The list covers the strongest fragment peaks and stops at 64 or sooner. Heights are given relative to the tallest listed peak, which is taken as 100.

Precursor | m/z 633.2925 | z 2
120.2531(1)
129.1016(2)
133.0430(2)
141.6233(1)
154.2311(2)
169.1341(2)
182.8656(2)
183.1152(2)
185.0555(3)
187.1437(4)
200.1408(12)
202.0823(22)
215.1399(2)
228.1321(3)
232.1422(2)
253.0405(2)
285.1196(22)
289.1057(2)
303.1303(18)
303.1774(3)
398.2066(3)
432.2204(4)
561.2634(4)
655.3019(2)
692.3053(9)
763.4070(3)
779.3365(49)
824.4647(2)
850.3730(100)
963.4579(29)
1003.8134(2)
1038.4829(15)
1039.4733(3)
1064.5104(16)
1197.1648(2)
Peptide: SNTIASMEEAGR
Match confidence: 99%
PTMs: none; Mass error: -1.0 ppm; Matched intensity: 82%; Bond coverage: 9 of 11; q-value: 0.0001; Stretches of unproven order: S1-N2, G11-R12
Matched peaks:
232.1422,y(2)
303.1774,y(3)
432.2204,y(4)
561.2634,y(5)
692.3053,y(6)
779.3365,y(7)
850.3730,y(8)
963.4579,y(9)
1064.5104,y(10)
202.0823,b(2)
303.1303,b(3)
185.0555,b(2)-NH3
285.1196,b(3)-H2O
398.2066,b(4)-H2O
187.1437,internal-TI-CO
215.1399,internal-TI

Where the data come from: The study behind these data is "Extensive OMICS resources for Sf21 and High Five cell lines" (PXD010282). Species in the dataset: Spodoptera frugiperda and Trichoplusia ni. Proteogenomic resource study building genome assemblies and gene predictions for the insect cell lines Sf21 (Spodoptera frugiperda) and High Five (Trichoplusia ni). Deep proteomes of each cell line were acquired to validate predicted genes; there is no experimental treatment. Sample conditions: strain: High Five; material: cells; extract: tryptic peptides, high pH reversed-phase prefractionated; method: MaxQuant Andromeda peak list, HCD FTMS. The enzyme used for digestion was trypsin. The software merged each recognised isotope cluster into one peak at charge 1.